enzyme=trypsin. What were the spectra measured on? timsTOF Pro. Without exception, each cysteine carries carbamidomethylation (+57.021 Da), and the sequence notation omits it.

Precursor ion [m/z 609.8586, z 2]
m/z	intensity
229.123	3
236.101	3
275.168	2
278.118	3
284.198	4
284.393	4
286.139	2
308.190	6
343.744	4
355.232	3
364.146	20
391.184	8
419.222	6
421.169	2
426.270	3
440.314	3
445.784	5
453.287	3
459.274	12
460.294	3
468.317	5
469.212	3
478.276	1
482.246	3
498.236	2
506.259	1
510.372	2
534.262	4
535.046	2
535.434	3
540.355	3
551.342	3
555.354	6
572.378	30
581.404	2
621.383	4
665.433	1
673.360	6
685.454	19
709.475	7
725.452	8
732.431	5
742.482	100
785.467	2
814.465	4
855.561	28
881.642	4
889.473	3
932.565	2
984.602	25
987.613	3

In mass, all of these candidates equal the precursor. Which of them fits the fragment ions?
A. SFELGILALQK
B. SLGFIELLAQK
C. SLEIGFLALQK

A, i.e. SFELGILALQK. Matched ions (b and y): 8 for A, 2 for B and 2 for C.

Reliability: very strong
Labelled peaks: y2 275.168 | int(GILA) 355.232 | b3 364.146 | int(LALQ) 426.270 | a5 506.259 | b5 534.262 | y5-NH3 555.354 | y5 572.378 | y6 685.454 | y7-NH3 725.452 | y7 742.482 | y8 855.561 | y9 984.602